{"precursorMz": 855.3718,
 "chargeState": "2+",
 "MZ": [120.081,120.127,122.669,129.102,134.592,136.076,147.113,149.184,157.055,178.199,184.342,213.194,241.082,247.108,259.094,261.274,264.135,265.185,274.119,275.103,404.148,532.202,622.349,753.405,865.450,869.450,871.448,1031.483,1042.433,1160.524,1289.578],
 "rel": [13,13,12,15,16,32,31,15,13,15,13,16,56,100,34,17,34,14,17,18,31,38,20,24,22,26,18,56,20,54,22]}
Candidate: QYEEEYDMTNFIK [0.99]
Calculated monoisotopic mass: 1708.7291 Da
Explained intensity: 60%
Backbone bonds with an ion: 6 of 12
Order not fixed by the main ion series: Q1-E3, Y6-D7, T9-I12
Annotation: 120.081 (immonium F) | 129.102 (y(1)-18) | 136.076 (immonium Y) | 147.113 (y(1)) | 241.082 (int. EE-18) | 259.094 (int. EE) | 264.135 (a(2)) | 274.119 (b(2)-18) | 275.103 (b(2)-17) | 404.148 (b(3)-17) | 532.202 (b(4)-18) | 622.349 (y(5)) | 753.405 (y(6)) | 1031.483 (y(8)) | 1160.524 (y(9)) | 1289.578 (y(10))

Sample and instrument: The study covers Spodoptera frugiperda and Trichoplusia ni. Recorded for this sample: strain: High Five; material: cells; extract: tryptic peptides, high pH reversed-phase prefractionated; method: MaxQuant Andromeda peak list, HCD FTMS. Enzyme used for proteolysis: trypsin. Multiply charged fragments may be listed at their singly charged m/z, since the data were charge-deconvoluted.